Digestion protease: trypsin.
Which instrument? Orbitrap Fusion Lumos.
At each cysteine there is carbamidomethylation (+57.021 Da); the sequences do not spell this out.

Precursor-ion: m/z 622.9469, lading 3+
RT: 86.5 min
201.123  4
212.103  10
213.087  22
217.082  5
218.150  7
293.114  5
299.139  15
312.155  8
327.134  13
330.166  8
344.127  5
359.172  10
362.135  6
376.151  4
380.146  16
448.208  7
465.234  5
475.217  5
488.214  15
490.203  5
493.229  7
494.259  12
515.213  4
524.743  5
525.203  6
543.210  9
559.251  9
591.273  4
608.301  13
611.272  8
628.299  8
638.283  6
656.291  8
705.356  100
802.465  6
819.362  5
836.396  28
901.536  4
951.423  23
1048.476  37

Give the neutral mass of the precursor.
Result 1865.819 Da; calc: (m/z − 1.00728) × 3.

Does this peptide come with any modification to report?
No, nothing to report.

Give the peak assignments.
218.150 -> y2, 494.259 -> y4, 608.301 -> y5, 705.356 -> y6, 836.396 -> y7, 951.423 -> y8, 1048.476 -> y9, 524.743 -> y9^2, 201.123 -> b2, 330.166 -> b3, 493.229 -> b4, 656.291 -> b5, 819.362 -> b6, 591.273 -> y5-NH3, 312.155 -> b3-H2O, 475.217 -> b4-H2O, 638.283 -> b5-H2O, 465.234 -> a4, 628.299 -> a5, 212.103 -> internal PN, 213.087 -> internal PD, 217.082 -> internal SE, 293.114 -> internal EY, 299.139 -> internal YY-CO, 327.134 -> internal YY, 344.127 -> internal PDM, 359.172 -> internal PNF, 362.135 -> internal SEY-H2O, 376.151 -> internal YPD, 380.146 -> internal SEY, 488.214 -> internal PNFE, 543.210 -> internal SEYY, 559.251 -> internal PNFEA

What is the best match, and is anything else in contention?
LSEYYYPDMPNFEAK - 99%

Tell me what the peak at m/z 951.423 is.
That's y8 at m/z 951.423, in other words the last 8 residues (DMPNFEAK), charge 1+.

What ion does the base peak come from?
The signal at m/z 705.356 is annotated y6: the last 6 residues (PNFEAK), charge 1+.